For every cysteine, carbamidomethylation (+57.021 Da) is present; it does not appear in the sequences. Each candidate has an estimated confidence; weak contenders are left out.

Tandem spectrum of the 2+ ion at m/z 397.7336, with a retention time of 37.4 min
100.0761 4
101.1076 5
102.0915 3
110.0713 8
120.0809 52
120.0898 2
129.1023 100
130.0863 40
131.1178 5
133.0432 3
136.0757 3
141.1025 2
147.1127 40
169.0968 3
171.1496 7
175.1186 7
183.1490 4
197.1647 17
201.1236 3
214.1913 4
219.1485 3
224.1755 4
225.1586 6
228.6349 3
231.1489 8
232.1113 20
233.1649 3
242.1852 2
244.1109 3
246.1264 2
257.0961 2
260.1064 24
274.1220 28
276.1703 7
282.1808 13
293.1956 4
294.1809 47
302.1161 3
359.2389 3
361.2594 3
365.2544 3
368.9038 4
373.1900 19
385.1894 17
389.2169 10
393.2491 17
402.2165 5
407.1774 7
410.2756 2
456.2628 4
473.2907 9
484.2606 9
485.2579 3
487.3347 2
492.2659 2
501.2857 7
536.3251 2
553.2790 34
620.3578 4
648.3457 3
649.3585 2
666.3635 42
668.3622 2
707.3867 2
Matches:
1) KIMGAFK (confidence 70%)
Assigned peaks: a1 (101.1076), imm. F (120.0809), y1-H2O (129.1023), y1-NH3 (130.0863), y1 (147.1127), a2 (214.1913), b2-H2O (224.1755), b2-NH3 (225.1586), b2 (242.1852), internal MGA (260.1064), y2-H2O (276.1703), y2 (294.1809), internal IMGA (373.1900), parent-NH3²⁺ (389.2169), internal MGAF (407.1774), a5 (473.2907), b5-NH3 (484.2606), b5 (501.2857), y5 (553.2790), y6 (666.3635)

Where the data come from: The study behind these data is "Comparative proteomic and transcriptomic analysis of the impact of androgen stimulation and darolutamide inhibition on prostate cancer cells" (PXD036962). The sample was obtained from Homo sapiens. Experimental condition: strain: VCaP; material: prostate cancer cell line. The proteins were cleaved with trypsin. Fragment spectra were generated by HCD and measured on Q Exactive Plus.